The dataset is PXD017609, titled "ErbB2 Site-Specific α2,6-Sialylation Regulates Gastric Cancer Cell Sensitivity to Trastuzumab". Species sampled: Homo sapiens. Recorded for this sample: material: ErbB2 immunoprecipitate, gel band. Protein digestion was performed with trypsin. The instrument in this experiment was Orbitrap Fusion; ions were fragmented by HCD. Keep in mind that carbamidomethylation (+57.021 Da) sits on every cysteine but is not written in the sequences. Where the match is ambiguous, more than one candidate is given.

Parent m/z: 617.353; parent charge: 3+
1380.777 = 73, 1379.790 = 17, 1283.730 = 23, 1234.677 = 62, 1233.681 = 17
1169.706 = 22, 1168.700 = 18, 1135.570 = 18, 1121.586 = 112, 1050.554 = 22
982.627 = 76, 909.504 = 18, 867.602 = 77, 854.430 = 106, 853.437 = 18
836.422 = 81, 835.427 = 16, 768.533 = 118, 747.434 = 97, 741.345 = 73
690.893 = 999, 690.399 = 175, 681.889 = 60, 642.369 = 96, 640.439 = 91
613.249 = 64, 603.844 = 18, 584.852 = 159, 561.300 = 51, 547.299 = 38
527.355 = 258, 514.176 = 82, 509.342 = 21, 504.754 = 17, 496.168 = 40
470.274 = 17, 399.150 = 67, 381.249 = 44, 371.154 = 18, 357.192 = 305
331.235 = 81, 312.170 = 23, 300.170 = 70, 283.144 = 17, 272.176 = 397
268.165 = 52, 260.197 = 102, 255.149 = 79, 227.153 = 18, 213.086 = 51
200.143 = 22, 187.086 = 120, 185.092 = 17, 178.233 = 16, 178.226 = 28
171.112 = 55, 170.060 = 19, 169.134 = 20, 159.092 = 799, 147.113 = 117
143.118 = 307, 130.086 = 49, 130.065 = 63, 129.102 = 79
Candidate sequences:
1. GIWIPDGEN[Deamidated]VKIPVAIK, 99%
Calculated monoisotopic mass: 1849.0349 Da
Matched intensity: 78%
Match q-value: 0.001
Protein match: Receptor tyrosine-protein kinase erbB-2 (ERBB2, P04626)
Protein positions: 737-753
Organism: Homo sapiens
Matched peaks: y1+ (147.113), y2+ (260.197), y3+ (331.235), y5+ (527.355), y6+ (640.439), y7+ (768.533), y8+ (867.602), y9+ (982.627), y11+ (1168.700), y11++ (584.852), y12+ (1283.730), y12++ (642.369), y13+ (1380.777), y13++ (690.893), y14++ (747.434), b2+ (171.112), b3+ (357.192), b4+ (470.274), y1-H2O+ (129.102), y1-NH3+ (130.086), y13-H2O++ (681.889), a2+ (143.118), int. PD-CO (185.092), int. PD (213.086), int. PVA (268.165), int. IW-CO (272.176), int. IW (300.170), int. IPVA (381.249), int. PDGE (399.150), int. PDGEN[Deamidated] (514.176), int. PDGEN[Deamidated]V (613.249), immonium W (159.092), y11+ 13C (1169.706)